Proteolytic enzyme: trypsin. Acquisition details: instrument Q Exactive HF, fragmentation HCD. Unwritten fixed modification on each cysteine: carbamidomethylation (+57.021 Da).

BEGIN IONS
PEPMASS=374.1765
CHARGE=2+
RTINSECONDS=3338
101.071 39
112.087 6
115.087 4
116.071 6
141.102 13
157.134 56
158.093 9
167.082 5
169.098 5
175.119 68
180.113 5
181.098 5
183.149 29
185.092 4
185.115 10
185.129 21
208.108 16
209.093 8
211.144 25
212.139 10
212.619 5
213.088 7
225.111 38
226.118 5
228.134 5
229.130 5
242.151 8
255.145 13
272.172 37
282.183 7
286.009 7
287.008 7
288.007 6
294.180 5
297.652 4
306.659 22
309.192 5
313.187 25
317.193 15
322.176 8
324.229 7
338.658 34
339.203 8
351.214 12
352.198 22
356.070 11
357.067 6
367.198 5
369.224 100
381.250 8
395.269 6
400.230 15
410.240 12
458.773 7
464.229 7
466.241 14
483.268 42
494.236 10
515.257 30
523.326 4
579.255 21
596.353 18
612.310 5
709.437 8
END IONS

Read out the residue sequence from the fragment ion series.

From precursor m/z 374.1765 and charge 2+, the neutral mass comes to 746.338 Da.

Starting from water plus a proton (19.018), the y series reads from the C-terminus:
y1 175.119: +156.101 = R
y3 317.193: +142.074 = tentatively A + A
y4 464.229: +147.036 = M(+15.99)
y5 579.255: +115.026 = D
Taking the last y ion from MH+ leaves 168.09 = a gap that fits A + P (order open)

Together the steps give <168.09>DM(ox)<142.074>R, with each open stretch written as its mass.

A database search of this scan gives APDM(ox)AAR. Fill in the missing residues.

168.09 = AP (calculated 168.090)
142.074 = AA (calculated 142.074)
Total: 746.338 Da calculated, 746.338 Da from the precursor.

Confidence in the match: secure, 99%
Explained peaks: imm(R-NH3) at 112.087 | a2 at 141.102 | y1-NH3 at 158.093 | b2 at 169.098 | y1 at 175.119 | y2-NH3 at 229.130 | y6-CH4SO 2+ at 306.659 | y3 at 317.193 | y6 2+ at 338.658 | y4-CH4SO at 400.230 | y4 at 464.229 | y5-CH4SO at 515.257 | y5 at 579.255 | y6-CH4SO at 612.310